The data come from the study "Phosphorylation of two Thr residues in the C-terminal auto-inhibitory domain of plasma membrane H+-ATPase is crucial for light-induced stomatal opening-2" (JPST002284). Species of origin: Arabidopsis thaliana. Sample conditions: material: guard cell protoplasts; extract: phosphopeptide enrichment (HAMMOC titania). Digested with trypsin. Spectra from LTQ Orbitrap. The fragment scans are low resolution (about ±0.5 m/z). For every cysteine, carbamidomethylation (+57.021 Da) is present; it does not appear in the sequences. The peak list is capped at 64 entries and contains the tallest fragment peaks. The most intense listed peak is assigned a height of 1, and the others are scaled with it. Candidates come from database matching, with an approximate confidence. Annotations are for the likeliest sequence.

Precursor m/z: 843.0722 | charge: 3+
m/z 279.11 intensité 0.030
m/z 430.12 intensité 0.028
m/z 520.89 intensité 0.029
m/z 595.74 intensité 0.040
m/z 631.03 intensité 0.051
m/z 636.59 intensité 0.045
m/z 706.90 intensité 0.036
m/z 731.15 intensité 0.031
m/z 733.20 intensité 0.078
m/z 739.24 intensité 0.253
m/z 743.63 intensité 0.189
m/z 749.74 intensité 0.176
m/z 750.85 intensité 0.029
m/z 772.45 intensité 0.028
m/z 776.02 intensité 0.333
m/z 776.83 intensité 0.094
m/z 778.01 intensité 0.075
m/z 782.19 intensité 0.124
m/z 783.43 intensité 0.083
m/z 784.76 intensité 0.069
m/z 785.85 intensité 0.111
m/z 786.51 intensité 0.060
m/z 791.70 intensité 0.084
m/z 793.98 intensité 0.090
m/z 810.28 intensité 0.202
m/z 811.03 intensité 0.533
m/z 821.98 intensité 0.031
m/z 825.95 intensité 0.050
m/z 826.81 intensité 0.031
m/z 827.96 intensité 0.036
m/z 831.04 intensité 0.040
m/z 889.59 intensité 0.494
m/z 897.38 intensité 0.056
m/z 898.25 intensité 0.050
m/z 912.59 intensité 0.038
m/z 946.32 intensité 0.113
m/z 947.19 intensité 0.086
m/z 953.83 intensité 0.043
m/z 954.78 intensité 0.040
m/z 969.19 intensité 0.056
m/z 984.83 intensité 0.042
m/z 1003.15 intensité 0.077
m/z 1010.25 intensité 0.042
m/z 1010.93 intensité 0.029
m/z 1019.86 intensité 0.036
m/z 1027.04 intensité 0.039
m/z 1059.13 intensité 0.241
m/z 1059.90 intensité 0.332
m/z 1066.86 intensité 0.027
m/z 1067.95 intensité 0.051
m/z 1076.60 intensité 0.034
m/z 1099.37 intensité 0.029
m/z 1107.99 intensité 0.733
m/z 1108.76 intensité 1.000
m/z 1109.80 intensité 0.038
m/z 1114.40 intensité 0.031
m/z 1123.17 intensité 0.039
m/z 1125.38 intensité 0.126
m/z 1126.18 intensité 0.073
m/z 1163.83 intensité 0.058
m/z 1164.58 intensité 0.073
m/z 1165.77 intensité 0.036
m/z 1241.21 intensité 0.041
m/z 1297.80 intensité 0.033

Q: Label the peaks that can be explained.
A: 279.11 y2, 631.03 y10^2, 889.59 y14^2, 1003.15 y16^2, 1059.90 y17^2, 1107.99 y18^2, 739.24 y18^3, 1067.95 b18^2, 1125.38 b19^2, 743.63 y12-H3PO4^2, 897.38 y15-H3PO4^2, 1123.17 y19-H3PO4^2, 782.19 b14^2 or y19^3, 946.32 y15^2 or y7-H2O, 1059.13 y18-H3PO4^2 or b18-H2O^2

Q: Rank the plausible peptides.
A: {"ALQPLLNPPRS[Phospho]APQT[Phospho]PHRNPY": "probable"}

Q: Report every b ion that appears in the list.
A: b18 and b19.

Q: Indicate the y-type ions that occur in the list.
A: y2, y10, y14, y16, y17 and y18.